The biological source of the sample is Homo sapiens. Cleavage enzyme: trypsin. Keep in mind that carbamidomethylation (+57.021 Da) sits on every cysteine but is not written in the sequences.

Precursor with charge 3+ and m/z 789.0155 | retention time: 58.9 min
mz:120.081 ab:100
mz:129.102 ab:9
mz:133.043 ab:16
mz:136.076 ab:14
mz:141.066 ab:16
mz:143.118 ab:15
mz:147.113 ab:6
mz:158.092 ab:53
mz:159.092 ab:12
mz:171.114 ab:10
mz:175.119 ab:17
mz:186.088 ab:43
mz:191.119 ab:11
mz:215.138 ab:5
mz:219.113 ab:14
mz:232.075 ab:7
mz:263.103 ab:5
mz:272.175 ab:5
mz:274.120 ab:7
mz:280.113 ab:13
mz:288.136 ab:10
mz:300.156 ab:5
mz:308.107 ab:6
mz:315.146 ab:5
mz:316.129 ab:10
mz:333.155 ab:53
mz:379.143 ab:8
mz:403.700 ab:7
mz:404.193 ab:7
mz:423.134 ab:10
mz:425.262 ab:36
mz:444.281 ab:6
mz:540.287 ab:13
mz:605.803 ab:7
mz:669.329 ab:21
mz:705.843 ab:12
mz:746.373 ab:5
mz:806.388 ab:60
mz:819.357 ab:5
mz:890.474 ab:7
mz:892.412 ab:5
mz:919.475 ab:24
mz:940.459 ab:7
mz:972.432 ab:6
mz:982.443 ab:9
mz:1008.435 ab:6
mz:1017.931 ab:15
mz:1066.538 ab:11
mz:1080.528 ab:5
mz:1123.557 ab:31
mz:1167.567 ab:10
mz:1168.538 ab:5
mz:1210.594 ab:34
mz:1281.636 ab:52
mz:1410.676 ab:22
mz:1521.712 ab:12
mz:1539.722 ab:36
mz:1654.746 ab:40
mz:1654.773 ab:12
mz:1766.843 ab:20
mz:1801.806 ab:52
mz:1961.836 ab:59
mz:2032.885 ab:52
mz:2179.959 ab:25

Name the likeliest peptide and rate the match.
NAFACFDEEASGFIHEDHLR
Confidence: 99%

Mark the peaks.
175.119 y1 | 425.262 y3 | 540.287 y4 | 669.329 y5 | 806.388 y6 | 403.700 y6++ | 919.475 y7 | 1066.538 y8 | 1123.557 y9 | 1210.594 y10 | 605.803 y10++ | 1281.636 y11 | 1410.676 y12 | 705.843 y12++ | 1539.722 y13 | 1654.746 y14 | 1801.806 y15 | 1961.836 y16 | 2032.885 y17 | 2179.959 y18 | 186.088 b2 | 333.155 b3 | 404.193 b4 | 1521.712 y13-H2O | 819.357 y14-NH3++ | 892.412 y15-H2O++ | 972.432 y16-H2O++ | 1008.435 y17-NH3++ | 315.146 b3-H2O | 316.129 b3-NH3 | 158.092 a2 | 191.119 int(AF-CO) | 219.113 int(AF) | 232.075 int(AC) | 263.103 int(FD) | 280.113 int(CF-CO) | 308.107 int(CF) | 379.143 int(FAC) | 423.134 int(CFD) | 120.081 imm(F) | 133.043 imm(C(cam))